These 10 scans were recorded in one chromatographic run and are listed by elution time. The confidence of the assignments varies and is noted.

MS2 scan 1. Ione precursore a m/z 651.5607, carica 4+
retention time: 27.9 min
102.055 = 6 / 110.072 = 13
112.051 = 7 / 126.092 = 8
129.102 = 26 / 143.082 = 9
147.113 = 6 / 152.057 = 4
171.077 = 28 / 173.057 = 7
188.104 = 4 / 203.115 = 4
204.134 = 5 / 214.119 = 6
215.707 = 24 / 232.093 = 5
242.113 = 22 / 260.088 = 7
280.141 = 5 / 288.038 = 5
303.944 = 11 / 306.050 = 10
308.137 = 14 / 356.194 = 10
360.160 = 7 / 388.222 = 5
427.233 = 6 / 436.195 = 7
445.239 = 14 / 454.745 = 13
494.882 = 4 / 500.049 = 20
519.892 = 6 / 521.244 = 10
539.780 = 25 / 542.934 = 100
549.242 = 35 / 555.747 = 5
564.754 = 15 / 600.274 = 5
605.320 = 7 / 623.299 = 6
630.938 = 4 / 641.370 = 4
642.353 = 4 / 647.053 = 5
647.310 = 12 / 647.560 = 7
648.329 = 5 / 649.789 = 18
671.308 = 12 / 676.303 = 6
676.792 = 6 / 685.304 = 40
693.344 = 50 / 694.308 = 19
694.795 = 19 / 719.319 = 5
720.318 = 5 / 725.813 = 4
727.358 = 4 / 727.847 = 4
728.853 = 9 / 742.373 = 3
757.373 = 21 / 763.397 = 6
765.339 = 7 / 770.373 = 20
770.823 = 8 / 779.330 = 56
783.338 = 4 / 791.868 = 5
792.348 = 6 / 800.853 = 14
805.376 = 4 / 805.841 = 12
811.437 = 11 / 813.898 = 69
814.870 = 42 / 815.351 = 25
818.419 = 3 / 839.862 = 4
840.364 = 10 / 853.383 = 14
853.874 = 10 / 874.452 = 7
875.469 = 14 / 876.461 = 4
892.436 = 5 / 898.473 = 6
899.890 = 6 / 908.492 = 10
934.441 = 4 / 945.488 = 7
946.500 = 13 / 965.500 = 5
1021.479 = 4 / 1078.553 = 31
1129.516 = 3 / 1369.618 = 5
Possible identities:
#1 ADRDAAAVKPTENNEEESASKQDK [fairly high]
Fragment assignments:
102.055  E immonium
129.102  y1-H2O
147.113  y1
539.780  b11-H2O²⁺
600.274  b6
605.320  y5
647.053  p-H2O⁴⁺
647.310  p-NH3⁴⁺
647.560  p-NH3⁴⁺+i
671.308  b7
727.358  b14²⁺
763.397  y7
770.373  b8
791.868  b15²⁺
853.383  y15²⁺
892.436  y8
898.473  b9
1021.479  y9
1078.553  b11-H2O

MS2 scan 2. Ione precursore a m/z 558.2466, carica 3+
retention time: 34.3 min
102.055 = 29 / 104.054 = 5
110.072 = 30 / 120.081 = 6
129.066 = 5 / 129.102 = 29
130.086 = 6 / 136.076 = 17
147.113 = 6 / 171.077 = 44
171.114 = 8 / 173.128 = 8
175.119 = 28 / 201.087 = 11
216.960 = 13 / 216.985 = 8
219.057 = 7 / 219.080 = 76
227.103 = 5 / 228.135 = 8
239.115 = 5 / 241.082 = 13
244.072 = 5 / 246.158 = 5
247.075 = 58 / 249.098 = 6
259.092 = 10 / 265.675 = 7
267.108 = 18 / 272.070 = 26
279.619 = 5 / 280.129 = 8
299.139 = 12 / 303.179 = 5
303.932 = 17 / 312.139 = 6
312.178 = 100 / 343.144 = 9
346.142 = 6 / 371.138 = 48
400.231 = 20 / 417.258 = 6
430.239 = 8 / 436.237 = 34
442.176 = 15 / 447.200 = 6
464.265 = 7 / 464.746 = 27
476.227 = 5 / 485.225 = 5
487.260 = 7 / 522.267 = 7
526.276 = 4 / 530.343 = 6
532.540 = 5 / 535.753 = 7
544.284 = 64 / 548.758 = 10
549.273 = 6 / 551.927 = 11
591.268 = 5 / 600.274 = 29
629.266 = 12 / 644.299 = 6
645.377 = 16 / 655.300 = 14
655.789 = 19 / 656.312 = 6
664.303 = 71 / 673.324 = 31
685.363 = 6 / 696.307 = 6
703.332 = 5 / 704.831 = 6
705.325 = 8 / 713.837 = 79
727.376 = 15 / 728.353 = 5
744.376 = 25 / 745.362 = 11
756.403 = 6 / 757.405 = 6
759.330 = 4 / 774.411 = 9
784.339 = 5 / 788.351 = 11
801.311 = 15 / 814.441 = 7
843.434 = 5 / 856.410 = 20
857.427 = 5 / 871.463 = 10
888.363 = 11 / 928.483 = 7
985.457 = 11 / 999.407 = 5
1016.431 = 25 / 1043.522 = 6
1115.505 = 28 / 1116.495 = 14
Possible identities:
#1 DMVQETQREEDHR [fairly high]
Fragment assignments:
102.055  E immonium
104.054  M immonium
110.072  H immonium
175.119  y1
219.080  a2
247.075  b2
312.178  y2
346.142  b3
476.227  y7-H2O²⁺
485.225  y7²⁺
535.753  y8²⁺
591.268  y9-H2O²⁺
600.274  y9²⁺
655.300  y10-H2O²⁺
655.789  y10-NH3²⁺
664.303  y10²⁺
704.831  y11-H2O²⁺
705.325  y11-NH3²⁺
713.837  y11²⁺

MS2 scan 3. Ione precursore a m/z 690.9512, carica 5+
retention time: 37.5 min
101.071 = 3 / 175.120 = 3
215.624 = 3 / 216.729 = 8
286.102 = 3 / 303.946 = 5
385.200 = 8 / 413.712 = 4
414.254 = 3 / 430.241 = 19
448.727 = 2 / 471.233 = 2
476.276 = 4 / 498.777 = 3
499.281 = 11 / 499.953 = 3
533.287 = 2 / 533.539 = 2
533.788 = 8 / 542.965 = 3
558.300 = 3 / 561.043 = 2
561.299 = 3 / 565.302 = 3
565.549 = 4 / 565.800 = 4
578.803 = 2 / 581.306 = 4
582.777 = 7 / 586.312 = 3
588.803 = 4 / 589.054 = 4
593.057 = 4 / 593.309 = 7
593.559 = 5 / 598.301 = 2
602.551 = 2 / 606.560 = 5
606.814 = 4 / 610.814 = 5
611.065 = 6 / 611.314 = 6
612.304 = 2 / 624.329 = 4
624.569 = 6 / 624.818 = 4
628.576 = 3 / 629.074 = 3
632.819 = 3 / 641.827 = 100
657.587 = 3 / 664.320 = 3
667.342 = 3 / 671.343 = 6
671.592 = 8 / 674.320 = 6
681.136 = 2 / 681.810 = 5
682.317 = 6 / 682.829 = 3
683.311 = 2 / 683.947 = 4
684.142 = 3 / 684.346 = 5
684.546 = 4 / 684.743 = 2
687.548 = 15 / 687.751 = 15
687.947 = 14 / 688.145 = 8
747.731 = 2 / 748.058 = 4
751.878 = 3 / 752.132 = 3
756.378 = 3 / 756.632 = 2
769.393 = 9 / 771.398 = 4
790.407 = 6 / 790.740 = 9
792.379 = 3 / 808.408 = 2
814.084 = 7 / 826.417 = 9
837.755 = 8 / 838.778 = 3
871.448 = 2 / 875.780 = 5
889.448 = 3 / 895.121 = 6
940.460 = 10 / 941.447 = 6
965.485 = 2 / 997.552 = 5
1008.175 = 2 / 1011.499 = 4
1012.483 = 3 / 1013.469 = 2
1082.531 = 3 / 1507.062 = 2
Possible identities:
#1 RGPARPRPAPAIGEAEDKENQQAANGPNQPSAR [fairly high]
Fragment assignments:
101.071  Q immonium
175.120  y1
215.624  y4²⁺
385.200  y7²⁺
413.712  y8²⁺
414.254  b12³⁺
430.241  y4
476.276  b14³⁺
499.953  b15³⁺
542.965  b16³⁺
558.300  y5
581.306  b17³⁺
687.548  p-NH3⁵⁺
687.751  p-NH3⁵⁺+i
687.947  p-NH3⁵⁺+2i
688.145  p-NH3⁵⁺+3i
747.731  b21³⁺
769.393  y7
790.407  b22³⁺
790.740  b22³⁺+i
808.408  y8-H2O
814.084  b23³⁺
826.417  y8
837.755  b24³⁺
871.448  b17²⁺
875.780  b25³⁺
940.460  y9
1011.499  y10
1082.531  y11

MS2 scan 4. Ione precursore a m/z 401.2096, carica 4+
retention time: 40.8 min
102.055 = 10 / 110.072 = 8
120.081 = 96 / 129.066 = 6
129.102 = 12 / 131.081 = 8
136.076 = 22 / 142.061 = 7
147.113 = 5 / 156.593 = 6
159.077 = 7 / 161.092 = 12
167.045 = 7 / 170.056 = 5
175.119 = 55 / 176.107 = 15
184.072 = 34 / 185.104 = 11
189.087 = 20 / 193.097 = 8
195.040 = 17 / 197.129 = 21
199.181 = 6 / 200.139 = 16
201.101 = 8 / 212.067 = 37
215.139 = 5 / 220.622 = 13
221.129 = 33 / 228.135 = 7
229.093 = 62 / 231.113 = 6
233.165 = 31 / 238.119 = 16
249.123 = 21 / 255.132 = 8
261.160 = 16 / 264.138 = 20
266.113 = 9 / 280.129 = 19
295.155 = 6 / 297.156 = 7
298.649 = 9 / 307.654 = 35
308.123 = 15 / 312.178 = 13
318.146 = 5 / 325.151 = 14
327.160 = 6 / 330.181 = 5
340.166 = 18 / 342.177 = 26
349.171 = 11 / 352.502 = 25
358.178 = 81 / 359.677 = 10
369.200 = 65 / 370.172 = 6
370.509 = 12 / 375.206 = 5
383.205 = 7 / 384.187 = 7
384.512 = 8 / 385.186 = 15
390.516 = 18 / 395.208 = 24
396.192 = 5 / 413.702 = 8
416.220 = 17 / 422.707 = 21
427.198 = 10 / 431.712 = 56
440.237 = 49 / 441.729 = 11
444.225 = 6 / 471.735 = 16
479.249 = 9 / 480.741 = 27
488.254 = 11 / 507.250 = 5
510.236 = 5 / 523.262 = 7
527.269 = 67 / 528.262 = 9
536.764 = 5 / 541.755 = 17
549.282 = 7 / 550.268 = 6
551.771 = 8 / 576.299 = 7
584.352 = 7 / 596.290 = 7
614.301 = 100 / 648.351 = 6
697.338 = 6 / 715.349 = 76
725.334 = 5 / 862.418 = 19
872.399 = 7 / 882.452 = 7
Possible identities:
#1 GRLESAQATFQTHR [low]
Fragment assignments:
102.055  E immonium
110.072  H immonium
120.081  F immonium
156.593  y2²⁺
175.119  y1
295.155  y2-NH3
312.178  y2
395.208  y6²⁺
396.192  y3-NH3
Likely interfering peptide: NNLFTSSAGHR, charge 3, m/z 401.87; its peaks: b2 229.093, b3 342.177, y3 369.200, y4 440.237, y5 527.269, y6 614.301, y7 715.349, y8 862.418

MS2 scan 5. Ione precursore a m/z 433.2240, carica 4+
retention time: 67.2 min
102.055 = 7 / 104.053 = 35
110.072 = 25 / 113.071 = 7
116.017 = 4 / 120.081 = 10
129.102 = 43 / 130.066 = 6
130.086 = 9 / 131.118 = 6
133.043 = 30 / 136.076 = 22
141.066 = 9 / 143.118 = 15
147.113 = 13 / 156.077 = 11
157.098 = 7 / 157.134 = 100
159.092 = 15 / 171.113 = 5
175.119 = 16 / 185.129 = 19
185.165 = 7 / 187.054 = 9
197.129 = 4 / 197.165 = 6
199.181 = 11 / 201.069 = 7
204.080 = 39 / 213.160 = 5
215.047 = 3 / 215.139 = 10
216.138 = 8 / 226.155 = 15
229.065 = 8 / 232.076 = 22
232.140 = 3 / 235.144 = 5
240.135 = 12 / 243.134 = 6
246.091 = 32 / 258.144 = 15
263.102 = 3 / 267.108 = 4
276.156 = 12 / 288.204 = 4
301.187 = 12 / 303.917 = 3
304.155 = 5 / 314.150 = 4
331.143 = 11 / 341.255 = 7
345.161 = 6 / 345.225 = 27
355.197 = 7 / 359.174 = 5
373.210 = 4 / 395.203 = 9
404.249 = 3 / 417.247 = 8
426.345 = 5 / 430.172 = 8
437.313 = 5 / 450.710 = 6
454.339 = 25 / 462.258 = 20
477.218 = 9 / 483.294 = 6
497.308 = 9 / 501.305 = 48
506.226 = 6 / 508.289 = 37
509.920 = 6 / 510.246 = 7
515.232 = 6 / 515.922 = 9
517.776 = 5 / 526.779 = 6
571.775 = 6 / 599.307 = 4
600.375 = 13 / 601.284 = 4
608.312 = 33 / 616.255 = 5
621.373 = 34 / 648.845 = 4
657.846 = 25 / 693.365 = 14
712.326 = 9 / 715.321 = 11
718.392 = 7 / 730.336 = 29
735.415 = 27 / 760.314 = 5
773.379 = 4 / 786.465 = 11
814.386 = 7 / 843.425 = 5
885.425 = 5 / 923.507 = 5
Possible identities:
#1 ALC[Carbamidomethyl]AVYEHWVPKEK [high]
Fragment assignments:
102.055  E immonium
110.072  H immonium
129.102  y1-H2O
130.086  y1-NH3
133.043  C(cam) immonium
136.076  Y immonium
147.113  y1
157.134  a2
159.092  W immonium
185.129  b2
258.144  y2-H2O
276.156  y2
331.143  int. C[Carbamidomethyl]AV
345.161  b3
355.197  int. PKE
404.249  y3
430.172  int. YEH
462.258  y7²⁺
483.294  y4-H2O
501.305  y4
515.922  y12³⁺
517.776  y8-H2O²⁺
526.779  y8²⁺
599.307  y9-H2O²⁺
600.375  y5
608.312  y9²⁺
616.255  int. YEHW
648.845  y10-H2O²⁺
657.846  y10²⁺
693.365  y11²⁺
773.379  y12²⁺
923.507  y7

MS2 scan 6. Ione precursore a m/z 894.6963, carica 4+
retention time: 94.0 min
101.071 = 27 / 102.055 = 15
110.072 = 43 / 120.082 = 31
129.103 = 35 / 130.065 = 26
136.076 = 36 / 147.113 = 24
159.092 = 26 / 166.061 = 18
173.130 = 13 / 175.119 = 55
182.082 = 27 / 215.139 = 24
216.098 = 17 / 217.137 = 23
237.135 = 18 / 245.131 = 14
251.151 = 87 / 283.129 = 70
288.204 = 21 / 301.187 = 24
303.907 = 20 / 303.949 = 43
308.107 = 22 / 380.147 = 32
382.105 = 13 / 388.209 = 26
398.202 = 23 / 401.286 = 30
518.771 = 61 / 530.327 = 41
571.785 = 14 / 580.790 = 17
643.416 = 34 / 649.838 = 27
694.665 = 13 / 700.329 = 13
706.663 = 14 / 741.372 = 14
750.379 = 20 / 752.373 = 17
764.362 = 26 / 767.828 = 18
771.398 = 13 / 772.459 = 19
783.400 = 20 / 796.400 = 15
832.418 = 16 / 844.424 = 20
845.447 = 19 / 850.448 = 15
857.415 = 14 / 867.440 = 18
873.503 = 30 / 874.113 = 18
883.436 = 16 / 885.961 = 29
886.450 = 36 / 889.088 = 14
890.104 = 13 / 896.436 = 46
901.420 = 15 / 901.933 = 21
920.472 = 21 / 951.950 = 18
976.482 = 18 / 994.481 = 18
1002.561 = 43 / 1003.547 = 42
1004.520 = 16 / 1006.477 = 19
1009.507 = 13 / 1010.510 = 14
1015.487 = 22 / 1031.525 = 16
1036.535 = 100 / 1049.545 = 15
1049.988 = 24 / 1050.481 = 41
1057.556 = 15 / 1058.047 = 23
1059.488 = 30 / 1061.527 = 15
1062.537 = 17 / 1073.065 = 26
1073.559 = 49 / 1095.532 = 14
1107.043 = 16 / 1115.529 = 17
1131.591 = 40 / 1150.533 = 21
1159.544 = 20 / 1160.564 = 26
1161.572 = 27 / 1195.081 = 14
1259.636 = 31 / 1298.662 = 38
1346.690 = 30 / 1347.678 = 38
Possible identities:
#1 EGPPGHSKGELAPELGEDTQSLSQEETELELLR [fairly high]
Fragment assignments:
101.071  Q immonium
102.055  a1
110.072  H immonium
175.119  y1
288.204  y2
401.286  y3
530.327  y4
571.785  b12-H2O²⁺
580.790  b12²⁺
643.416  y5
741.372  b15-H2O²⁺
750.379  b15²⁺
772.459  y6
873.503  y7
1002.561  y8
1006.477  b20-H2O²⁺
1015.487  b20²⁺
1049.988  b21-H2O²⁺
1050.481  b21-NH3²⁺
1095.532  y19²⁺
1107.043  b22-NH3²⁺
1115.529  b22²⁺
1131.591  y9
1150.533  b23-NH3²⁺
1160.564  b12
1161.572  b12+i
1259.636  y10
1346.690  y11

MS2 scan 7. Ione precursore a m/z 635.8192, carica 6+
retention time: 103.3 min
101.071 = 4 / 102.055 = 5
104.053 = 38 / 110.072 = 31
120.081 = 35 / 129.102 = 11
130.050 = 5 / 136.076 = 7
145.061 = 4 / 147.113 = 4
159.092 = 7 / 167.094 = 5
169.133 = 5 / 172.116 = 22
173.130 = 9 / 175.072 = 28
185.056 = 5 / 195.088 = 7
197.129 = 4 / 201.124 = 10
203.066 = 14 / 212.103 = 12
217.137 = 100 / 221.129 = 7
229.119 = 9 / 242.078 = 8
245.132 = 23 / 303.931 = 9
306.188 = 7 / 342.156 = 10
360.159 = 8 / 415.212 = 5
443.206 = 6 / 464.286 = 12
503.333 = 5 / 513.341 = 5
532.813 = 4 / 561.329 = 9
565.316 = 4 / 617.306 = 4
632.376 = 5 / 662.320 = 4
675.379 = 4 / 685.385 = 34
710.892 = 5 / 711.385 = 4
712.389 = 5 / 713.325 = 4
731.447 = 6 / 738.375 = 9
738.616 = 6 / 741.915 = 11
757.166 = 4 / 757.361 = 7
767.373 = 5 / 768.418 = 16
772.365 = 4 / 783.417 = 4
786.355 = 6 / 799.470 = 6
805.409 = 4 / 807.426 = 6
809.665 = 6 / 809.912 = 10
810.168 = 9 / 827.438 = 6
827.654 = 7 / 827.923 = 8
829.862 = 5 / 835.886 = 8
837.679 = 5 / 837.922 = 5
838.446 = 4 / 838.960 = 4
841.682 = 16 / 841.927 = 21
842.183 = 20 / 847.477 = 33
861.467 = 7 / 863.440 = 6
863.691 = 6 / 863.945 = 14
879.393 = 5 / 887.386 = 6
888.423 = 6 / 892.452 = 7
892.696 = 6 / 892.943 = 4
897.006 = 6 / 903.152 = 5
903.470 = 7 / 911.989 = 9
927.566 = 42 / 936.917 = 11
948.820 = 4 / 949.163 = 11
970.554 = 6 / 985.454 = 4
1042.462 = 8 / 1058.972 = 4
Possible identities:
#1 MLDSGADYLHLDVMDGHFVPNITFGHPVVESLRK [fairly high]
Fragment assignments:
102.055  E immonium
104.053  M immonium
110.072  H immonium
120.081  F immonium
129.102  y1-H2O
136.076  Y immonium
145.061  int. SG
147.113  y1
167.094  int. GH-CO
169.133  int. VP-CO
173.130  int. SL-CO
175.072  int. DS-CO
185.056  int. DS-H2O
195.088  int. GH
197.129  int. VP
201.124  int. SL
203.066  int. DS
212.103  int. PN
217.137  a2
229.119  int. LD
245.132  b2
342.156  int. GHF
360.159  b3
443.206  int. TFGH
464.286  y8²⁺
503.333  y4
532.813  y9²⁺
561.329  y10²⁺
565.316  y15³⁺
632.376  y5
685.385  y12²⁺
731.447  y6
741.915  y13²⁺
829.862  b15-H2O²⁺
838.960  y15-NH3²⁺
847.477  y15²⁺
897.006  y16²⁺
903.152  y24³⁺
927.566  y8
948.820  y25³⁺
949.163  y25³⁺+i
970.554  y17²⁺
1058.972  b19²⁺

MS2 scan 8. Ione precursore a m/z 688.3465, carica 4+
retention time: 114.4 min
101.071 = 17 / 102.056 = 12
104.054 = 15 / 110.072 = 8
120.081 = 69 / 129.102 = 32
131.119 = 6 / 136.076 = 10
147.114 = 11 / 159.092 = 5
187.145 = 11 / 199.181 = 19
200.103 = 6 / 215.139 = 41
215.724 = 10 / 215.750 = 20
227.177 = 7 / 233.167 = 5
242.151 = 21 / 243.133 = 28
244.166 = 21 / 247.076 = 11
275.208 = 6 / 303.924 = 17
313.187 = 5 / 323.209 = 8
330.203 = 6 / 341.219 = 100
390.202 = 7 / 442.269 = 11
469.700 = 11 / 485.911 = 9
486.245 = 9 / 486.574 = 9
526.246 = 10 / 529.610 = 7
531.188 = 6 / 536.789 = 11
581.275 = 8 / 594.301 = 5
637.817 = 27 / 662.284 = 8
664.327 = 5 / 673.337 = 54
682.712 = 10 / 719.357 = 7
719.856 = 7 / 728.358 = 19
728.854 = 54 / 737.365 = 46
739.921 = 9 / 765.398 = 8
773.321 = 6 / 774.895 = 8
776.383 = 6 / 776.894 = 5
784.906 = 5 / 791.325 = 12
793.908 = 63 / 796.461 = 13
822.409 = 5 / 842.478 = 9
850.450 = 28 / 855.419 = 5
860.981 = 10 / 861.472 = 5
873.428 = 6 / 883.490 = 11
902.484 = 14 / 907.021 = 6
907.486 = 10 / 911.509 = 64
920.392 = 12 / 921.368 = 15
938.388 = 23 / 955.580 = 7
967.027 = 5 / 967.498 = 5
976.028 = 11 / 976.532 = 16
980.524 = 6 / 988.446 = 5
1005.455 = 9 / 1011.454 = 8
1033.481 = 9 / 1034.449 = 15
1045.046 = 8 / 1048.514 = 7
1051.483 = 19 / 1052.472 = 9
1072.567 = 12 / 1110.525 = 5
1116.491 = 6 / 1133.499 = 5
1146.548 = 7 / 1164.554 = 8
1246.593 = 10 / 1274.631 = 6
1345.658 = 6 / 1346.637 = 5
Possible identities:
#1 MDNSTIEFLLLQASDGIHHWTPPK [high]
Fragment assignments:
101.071  Q immonium
102.056  E immonium
104.054  M immonium
110.072  H immonium
120.081  F immonium
129.102  y1-H2O
147.114  y1
159.092  W immonium
187.145  int. TI-CO
199.181  int. LL-CO
200.103  int. QA
215.139  int. TI
227.177  int. LL
242.151  int. LQ
243.133  int. IE
244.166  y2
247.076  b2
313.187  int. LQA
323.209  y3-H2O
341.219  y3
390.202  int. IEF
442.269  y4
529.610  y14³⁺
531.188  b5-H2O
536.789  y9²⁺
594.301  y10²⁺
637.817  y11²⁺
662.284  b6
664.327  y12-H2O²⁺
673.337  y12²⁺
728.358  y13-H2O²⁺
728.854  y13-NH3²⁺
737.365  y13²⁺
765.398  y6
773.321  b7-H2O
784.906  y14-H2O²⁺
791.325  b7
793.908  y14²⁺
850.450  y15²⁺
920.392  b8-H2O
921.368  b8-NH3
938.388  b8
980.524  y17²⁺
1033.481  b9-H2O
1034.449  b9-NH3
1045.046  y18²⁺
1051.483  b9
1072.567  y9
1146.548  b10-H2O
1164.554  b10
1274.631  y11
1345.658  y12

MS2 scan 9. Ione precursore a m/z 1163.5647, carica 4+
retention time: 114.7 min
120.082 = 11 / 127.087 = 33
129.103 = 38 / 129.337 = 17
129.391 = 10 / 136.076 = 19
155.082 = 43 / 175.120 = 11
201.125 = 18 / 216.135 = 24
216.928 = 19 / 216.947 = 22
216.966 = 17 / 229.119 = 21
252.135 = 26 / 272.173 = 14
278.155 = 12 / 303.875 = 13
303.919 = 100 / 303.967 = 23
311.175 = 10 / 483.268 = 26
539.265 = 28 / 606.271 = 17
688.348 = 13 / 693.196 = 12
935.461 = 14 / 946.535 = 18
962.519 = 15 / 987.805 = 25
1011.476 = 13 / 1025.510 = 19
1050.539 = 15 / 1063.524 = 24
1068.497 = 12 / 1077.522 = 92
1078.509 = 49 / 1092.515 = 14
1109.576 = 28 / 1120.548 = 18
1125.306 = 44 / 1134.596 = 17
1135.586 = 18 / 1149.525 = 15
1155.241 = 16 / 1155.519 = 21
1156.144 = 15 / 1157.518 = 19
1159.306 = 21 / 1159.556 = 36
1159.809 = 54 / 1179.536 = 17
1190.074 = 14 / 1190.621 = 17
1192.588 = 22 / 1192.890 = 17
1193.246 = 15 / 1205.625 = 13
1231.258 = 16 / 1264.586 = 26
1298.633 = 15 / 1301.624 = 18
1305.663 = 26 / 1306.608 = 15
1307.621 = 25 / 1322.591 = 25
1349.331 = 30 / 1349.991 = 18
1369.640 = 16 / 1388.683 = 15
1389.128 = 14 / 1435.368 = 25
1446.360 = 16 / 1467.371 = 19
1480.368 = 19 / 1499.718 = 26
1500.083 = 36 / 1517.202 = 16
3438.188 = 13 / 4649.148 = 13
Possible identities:
#1 SKTYGNVLVLDGVIQC[Carbamidomethyl]TERDEFSYQEMIANLPLC[Carbamidomethyl]SHPNPR [fairly high]
Fragment assignments:
120.082  F immonium
136.076  Y immonium
175.120  y1
216.135  b2
272.173  y2
483.268  y4
539.265  y9²⁺
688.348  y12²⁺
962.519  b9
1011.476  b26³⁺
1077.522  y9
1159.306  p-NH3⁴⁺
1159.556  p-NH3⁴⁺+i
1159.809  p-NH3⁴⁺+2i
1190.621  b11
1192.890  y30³⁺

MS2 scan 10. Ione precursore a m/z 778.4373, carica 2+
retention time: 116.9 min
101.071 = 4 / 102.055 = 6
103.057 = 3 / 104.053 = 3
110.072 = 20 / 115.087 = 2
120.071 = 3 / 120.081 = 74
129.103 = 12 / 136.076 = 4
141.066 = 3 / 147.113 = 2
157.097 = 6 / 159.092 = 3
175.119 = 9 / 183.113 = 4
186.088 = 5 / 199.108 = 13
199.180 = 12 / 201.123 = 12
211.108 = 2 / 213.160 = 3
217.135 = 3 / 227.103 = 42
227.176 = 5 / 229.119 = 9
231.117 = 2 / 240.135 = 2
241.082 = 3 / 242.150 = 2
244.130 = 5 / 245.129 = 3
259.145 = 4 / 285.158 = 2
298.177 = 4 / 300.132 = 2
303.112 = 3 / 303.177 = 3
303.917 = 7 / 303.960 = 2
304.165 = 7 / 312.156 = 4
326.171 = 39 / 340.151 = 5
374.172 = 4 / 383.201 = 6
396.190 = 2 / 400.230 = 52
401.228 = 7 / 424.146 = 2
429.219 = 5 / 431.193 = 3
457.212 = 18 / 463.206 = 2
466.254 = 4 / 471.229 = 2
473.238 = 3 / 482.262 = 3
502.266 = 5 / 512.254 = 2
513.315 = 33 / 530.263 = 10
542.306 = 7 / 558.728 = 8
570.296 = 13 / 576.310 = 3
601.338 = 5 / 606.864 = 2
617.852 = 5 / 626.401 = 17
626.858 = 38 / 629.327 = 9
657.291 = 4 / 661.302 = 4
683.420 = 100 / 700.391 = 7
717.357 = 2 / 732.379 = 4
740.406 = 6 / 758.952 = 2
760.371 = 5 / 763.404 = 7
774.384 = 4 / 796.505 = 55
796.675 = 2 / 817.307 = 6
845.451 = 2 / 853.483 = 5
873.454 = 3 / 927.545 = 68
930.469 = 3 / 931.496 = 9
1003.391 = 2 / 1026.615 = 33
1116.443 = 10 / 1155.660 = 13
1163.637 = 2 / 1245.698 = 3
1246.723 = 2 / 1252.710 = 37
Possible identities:
#1 VGFPEVMLGILPGAR [high]
Fragment assignments:
102.055  E immonium
104.053  M immonium
120.081  F immonium
129.103  a2
157.097  b2
175.119  y1
199.108  int. PE-CO
199.180  int. IL-CO
201.123  int. EV-CO
211.108  int. EV-H2O
217.135  int. FP-CO
227.103  int. PE
227.176  int. IL
229.119  int. EV
231.117  int. VM
245.129  int. FP
303.177  y3
304.165  b3
326.171  int. PEV
374.172  int. FPE
400.230  y4
431.193  int. GFPE
457.212  int. PEVM
473.238  int. FPEV
502.266  a5
512.254  b5-H2O
513.315  y5
530.263  b5
570.296  int. PEVML
601.338  a6
617.852  y12-H2O²⁺
626.401  y6
626.858  y12²⁺
629.327  b6
683.420  y7
700.391  y13²⁺
732.379  a7
760.371  b7
796.505  y8
873.454  b8
927.545  y9
930.469  b9
1026.615  y10
1155.660  y11
1252.710  y12

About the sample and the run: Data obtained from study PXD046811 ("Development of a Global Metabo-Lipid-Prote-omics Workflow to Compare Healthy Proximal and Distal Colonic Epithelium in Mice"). The material is from Mus musculus. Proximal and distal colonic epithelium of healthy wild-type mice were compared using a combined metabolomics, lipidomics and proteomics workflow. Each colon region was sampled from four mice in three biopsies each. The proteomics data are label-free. Sample conditions: genotype: wild type; health: healthy. Digested with trypsin. Acquisition: HCD on Q Exactive HF-X.